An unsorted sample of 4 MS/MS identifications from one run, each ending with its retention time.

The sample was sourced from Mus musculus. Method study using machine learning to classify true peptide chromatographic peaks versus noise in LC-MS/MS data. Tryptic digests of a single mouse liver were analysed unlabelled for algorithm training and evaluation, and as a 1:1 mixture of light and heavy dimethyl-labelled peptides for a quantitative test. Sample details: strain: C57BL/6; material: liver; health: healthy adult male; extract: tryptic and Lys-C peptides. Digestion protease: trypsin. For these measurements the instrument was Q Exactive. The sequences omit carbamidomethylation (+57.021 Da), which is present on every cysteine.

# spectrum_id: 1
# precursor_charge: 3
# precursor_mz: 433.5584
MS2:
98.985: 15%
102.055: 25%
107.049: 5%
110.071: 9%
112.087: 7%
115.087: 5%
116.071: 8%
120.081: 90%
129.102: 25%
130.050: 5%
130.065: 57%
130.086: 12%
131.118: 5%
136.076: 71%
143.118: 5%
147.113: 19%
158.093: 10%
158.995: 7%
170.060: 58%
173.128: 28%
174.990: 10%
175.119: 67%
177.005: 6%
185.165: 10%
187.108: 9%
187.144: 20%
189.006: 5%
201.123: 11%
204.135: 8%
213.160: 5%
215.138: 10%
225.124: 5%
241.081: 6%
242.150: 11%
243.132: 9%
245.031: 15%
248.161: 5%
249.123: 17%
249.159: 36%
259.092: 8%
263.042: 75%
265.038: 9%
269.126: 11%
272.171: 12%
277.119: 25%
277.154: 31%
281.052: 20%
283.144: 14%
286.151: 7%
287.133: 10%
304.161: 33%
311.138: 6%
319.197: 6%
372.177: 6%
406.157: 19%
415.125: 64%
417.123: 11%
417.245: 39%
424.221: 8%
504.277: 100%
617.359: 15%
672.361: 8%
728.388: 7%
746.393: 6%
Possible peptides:
  LYFEELSLER | 99%
Annotated peaks: 102.055 = immonium E; 112.087 = immonium R-NH3; 120.081 = immonium F; 136.076 = immonium Y; 158.093 = y(1)-NH3; 173.128 = internal LS-CO; 175.119 = y(1); 201.123 = internal LS; 215.138 = internal EL-CO; 225.124 = internal EL-H2O; 241.081 = internal EE-H2O; 243.132 = internal EL; 249.123 = internal FE-CO; 249.159 = a(2); 259.092 = internal EE; 277.119 = internal FE; 277.154 = b(2); 283.144 = internal YF-CO; 286.151 = y(2)-H2O; 287.133 = y(2)-NH3; 304.161 = y(2); 311.138 = internal YF; 372.177 = internal EEL; 406.157 = internal FEE; 417.245 = y(3); 424.221 = b(3); 504.277 = y(4); 617.359 = y(5); 728.388 = y(6)-H2O
RT: 22.9 min

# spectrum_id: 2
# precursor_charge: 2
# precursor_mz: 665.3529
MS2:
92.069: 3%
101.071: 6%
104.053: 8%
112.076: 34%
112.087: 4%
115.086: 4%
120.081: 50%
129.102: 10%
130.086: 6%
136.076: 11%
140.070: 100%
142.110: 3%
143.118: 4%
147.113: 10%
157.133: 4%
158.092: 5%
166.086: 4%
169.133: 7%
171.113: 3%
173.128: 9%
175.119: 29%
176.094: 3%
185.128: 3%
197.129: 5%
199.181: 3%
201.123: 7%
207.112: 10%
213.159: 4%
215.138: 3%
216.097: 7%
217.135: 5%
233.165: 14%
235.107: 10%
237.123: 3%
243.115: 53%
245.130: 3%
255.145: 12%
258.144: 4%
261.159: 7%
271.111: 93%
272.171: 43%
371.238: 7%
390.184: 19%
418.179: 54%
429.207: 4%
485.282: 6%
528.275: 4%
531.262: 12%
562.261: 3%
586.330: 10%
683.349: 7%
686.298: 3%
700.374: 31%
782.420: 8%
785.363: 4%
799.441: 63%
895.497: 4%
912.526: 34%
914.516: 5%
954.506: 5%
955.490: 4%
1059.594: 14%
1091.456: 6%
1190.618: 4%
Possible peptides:
  [Acetyl]-PMFIVNTNVPR | 99%
Annotated peaks: 104.053 = immonium M; 112.076 = a(1); 112.087 = immonium R-NH3; 120.081 = immonium F; 140.070 = b(1); 158.092 = y(1)-NH3; 169.133 = internal VP-CO; 175.119 = y(1); 197.129 = internal VP; 213.159 = internal IV; 216.097 = internal NT; 233.165 = internal FI-CO; 243.115 = a(2); 255.145 = y(2)-NH3; 261.159 = internal FI; 271.111 = b(2); 272.171 = y(2); 371.238 = y(3); 390.184 = a(3); 418.179 = b(3); 429.207 = internal VNTN; 485.282 = y(4); 531.262 = b(4); 586.330 = y(5); 683.349 = y(6)-NH3; 700.374 = y(6); 782.420 = y(7)-NH3; 799.441 = y(7); 895.497 = y(8)-NH3; 912.526 = y(8); 1059.594 = y(9)
RT: 26.3 min

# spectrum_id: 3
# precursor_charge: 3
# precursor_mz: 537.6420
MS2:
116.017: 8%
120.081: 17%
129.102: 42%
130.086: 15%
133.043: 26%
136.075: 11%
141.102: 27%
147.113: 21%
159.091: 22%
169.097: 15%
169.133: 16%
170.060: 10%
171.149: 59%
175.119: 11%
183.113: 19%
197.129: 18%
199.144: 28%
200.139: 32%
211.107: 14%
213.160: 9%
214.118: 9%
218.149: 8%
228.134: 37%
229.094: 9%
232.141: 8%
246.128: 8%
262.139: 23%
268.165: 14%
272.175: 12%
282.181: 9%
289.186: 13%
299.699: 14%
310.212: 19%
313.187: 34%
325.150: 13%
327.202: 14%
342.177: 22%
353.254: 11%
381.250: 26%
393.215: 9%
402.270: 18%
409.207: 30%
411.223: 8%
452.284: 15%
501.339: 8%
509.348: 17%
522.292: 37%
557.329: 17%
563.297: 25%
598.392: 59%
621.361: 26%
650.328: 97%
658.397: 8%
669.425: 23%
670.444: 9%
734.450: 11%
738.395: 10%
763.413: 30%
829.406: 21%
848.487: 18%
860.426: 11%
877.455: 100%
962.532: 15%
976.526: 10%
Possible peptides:
  KPIGLCCIAPVLAAK | 99%
Annotated peaks: 129.102 = y(1)-H2O; 130.086 = y(1)-NH3; 133.043 = immonium C(cam); 147.113 = y(1); 200.139 = y(2)-H2O; 218.149 = y(2); 289.186 = y(3); 299.699 = y(6)++; 402.270 = y(4); 501.339 = y(5); 509.348 = b(5); 598.392 = y(6); 669.425 = y(7); 829.406 = b(7)
RT: 19.3 min

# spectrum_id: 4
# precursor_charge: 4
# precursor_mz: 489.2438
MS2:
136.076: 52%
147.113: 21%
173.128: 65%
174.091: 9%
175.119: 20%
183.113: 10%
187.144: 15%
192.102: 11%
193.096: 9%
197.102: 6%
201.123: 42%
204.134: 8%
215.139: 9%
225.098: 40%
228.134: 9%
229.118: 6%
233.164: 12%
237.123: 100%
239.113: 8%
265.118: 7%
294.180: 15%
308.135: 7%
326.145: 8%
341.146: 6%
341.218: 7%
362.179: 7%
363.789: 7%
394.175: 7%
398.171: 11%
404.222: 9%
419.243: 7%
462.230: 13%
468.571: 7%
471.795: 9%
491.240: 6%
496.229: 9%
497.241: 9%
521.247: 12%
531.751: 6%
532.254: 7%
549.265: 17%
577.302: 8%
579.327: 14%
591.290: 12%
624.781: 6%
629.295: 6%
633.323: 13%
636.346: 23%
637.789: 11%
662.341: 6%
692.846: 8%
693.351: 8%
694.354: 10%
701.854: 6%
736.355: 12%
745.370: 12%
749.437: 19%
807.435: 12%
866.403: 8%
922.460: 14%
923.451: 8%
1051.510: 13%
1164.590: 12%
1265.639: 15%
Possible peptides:
  TYSISHTLEDLDREFK | 99%
Annotated peaks: 136.076 = immonium Y; 147.113 = y(1); 173.128 = internal SI-CO; 183.113 = internal SI-H2O; 187.144 = internal TL-CO; 197.102 = internal SH-CO; 201.123 = internal SI; 215.139 = internal TL; 225.098 = internal SH; 229.118 = internal DL; 237.123 = a(2); 239.113 = internal HT; 265.118 = b(2); 294.180 = y(2); 308.135 = internal SHT-H2O; 326.145 = internal SHT; 404.222 = y(6)++; 497.241 = y(12)+++; 579.327 = y(4); 633.323 = y(10)++; 692.846 = y(11)-H2O++; 693.351 = y(11)-H2O++ isotope; 694.354 = y(5); 701.854 = y(11)++; 736.355 = y(12)-H2O++; 745.370 = y(12)++; 807.435 = y(6); 922.460 = y(7); 1051.510 = y(8); 1164.590 = y(9); 1265.639 = y(10)
RT: 22.6 min